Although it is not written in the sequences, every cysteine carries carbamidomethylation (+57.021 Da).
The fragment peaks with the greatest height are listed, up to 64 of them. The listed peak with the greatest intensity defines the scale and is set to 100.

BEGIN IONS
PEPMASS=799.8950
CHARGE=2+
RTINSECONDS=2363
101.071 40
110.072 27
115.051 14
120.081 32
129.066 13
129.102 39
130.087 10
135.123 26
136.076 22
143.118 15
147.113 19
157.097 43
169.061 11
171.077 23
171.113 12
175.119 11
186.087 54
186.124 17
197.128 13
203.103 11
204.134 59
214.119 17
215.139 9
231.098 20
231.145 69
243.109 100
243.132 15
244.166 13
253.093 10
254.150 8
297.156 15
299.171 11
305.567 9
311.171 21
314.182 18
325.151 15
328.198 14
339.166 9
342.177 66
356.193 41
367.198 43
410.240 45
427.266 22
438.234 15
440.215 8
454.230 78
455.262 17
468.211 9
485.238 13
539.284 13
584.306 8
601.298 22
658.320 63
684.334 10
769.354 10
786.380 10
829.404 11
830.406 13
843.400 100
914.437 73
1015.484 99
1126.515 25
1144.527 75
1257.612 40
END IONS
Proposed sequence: VGGQLETAGQGFSYGK 0.99
PTMs: none | Theoretical neutral mass: 1597.7736 Da | Mass error: +1.1 ppm | Matched intensity: 77% | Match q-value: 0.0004 | Species: Mus musculus | Neutral mass: 1597.775 Da | Specificity: one end was not made by the enzyme | Residues whose order the peaks leave open: V1-G2
Fragment assignments:
| m/z | ion |
|---|---|
| 147.113 | y1 |
| 204.134 | y2 |
| 367.198 | y3 |
| 454.230 | y4 |
| 601.298 | y5 |
| 658.320 | y6 |
| 786.380 | y7 |
| 843.400 | y8 |
| 914.437 | y9 |
| 1015.484 | y10 |
| 1144.527 | y11 |
| 1257.612 | y12 |
| 157.097 | b2 |
| 214.119 | b3 |
| 342.177 | b4 |
| 455.262 | b5 |
| 584.306 | b6 |
| 130.087 | y1-NH3 |
| 769.354 | y7-NH3 |
| 1126.515 | y11-H2O |
| 684.334 | y13-H2O^2+ |
| 325.151 | b4-NH3 |
| 438.234 | b5-NH3 |
| 129.102 | a2 |
| 186.124 | a3 |
| 314.182 | a4 |
| 427.266 | a5 |
| 115.051 | int. GG |
| 129.066 | int. AG |
| 186.087 | int. GQ |
| 203.103 | int. ET-CO |
| 215.139 | int. LE-CO |
| 231.098 | int. ET |
| 243.109 | int. GGQ |
| 243.132 | int. LE |
| 299.171 | int. GQL |
| 356.193 | int. GGQL |
| 101.071 | imm Q |
| 120.081 | imm F |
| 136.076 | imm Y |

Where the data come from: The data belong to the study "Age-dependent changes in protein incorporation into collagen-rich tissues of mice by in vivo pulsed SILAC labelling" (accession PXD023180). The biological material was derived from Mus musculus. Peptides were produced with trypsin as the protease. These are HCD spectra.